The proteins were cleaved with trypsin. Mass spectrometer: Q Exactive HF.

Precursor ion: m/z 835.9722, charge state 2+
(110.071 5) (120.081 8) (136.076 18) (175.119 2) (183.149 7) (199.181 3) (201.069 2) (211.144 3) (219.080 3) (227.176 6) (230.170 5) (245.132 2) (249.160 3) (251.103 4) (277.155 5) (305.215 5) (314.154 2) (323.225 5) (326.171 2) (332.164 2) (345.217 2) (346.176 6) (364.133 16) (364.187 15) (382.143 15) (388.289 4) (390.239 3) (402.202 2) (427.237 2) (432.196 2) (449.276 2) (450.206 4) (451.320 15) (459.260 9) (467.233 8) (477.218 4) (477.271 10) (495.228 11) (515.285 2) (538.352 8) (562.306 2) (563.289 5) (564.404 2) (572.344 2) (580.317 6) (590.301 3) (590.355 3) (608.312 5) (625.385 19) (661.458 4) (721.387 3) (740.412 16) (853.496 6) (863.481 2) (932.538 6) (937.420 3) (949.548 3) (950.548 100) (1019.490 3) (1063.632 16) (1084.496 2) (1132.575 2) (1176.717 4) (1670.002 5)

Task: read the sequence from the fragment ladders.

The precursor m/z of 835.9722 at charge 2+ translates to a neutral mass of 1669.930 Da.

From a start of water plus a proton (19.018), the y ions read from the C-terminal end:
y1 451.320: +432.302 = K(+304.21)
y2 538.352: +87.032 = S
y3 625.385: +87.033 = S
y4 740.412: +115.027 = D
y5 853.496: +113.084 = L/I
y6 950.548: +97.052 = P
y7 1063.632: +113.084 = L/I
y8 1176.717: +113.085 = L/I
Going from the last y ion to the whole peptide (MH+): 494.22 = an unresolved gap

b series, read from the N-terminus, beginning at a proton (1.007):
b2 219.080: +218.073 = a gap that could be A + M(+15.99), or M + S
b3 382.143: +163.063 = Y
b4 495.228: +113.085 = L/I
b5 608.312: +113.084 = L/I

Result: [218.073]YLLLPLDSSK(+304.21), incomplete where a mass is shown. Each L may be isoleucine.

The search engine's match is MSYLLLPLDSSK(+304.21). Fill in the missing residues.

The gap of 218.073 is MS, calculated 218.073.
Calculated mass 1669.929 Da; observed 1669.930 Da.

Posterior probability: 99%
Fragment assignments:
* 136.076 = Y immonium
* 183.149 = int(LP-CO)
* 199.181 = int(LL-CO)
* 201.069 = b2-H2O+
* 211.144 = int(LP)
* 219.080 = b2+
* 227.176 = int(LL)
* 249.160 = int(YL-CO)
* 251.103 = int(SY)
* 277.155 = int(YL)
* 305.215 = tag ion
* 326.171 = int(PLD)
* 346.176 = int(SYL-H2O)
* 364.133 = b3-H2O+
* 364.187 = int(SYL)
* 382.143 = b3+
* 390.239 = int(YLL)
* 451.320 = y1+
* 467.233 = a4+
* 477.218 = b4-H2O+
* 477.271 = int(SYLL)
* 495.228 = b4+
* 538.352 = y2+
* 580.317 = a5+
* 590.301 = b5-H2O+
* 608.312 = b5+
* 625.385 = y3+
* 740.412 = y4+
* 853.496 = y5+
* 932.538 = y6-H2O+
* 950.548 = y6+
* 1063.632 = y7+
* 1176.717 = y8+